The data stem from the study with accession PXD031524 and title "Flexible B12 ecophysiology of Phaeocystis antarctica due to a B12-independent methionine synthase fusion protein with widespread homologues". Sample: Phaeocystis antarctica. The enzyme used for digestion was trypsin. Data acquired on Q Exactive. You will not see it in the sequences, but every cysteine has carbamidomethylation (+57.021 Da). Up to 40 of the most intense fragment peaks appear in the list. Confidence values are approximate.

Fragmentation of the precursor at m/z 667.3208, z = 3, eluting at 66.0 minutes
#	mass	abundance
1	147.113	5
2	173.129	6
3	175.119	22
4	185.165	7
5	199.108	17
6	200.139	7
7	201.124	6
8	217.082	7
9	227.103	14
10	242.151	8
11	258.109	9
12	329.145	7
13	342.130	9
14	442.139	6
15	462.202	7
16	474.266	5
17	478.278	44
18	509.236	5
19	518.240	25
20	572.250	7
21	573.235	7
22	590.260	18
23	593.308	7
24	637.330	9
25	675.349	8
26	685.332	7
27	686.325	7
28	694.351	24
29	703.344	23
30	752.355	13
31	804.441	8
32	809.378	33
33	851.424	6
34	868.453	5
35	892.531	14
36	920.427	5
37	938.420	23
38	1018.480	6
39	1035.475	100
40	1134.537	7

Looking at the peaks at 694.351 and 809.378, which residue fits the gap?
Observed 115.027, residue mass 115.027, matched to aspartate (D).

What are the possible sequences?
LQGGSM(ox)IYVPEDTDGFVR (confident, 99%)

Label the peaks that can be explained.
175.12 [y1], 478.28 [y4], 593.31 [y5], 694.35 [y6], 809.38 [y7], 938.42 [y8], 1035.48 [y9], 518.24 [y9²⁺], 1134.54 [y10], 242.15 [b2], 590.26 [b6], 703.34 [b7], 509.24 [y9-H2O²⁺], 572.25 [b6-H2O], 573.24 [b6-NH3], 685.33 [b7-H2O], 675.35 [a7], 199.11 [internal PE-CO], 217.08 [internal DT], 227.10 [internal PE], 342.13 [internal PED]

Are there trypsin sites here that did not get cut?
No site was missed.

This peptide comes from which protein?
CobW C-terminal domain-containing protein (PANT1444_LOCUS19898, A0A7S0NEY4), residues 249 to 266.

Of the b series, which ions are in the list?
b2, b6 and b7.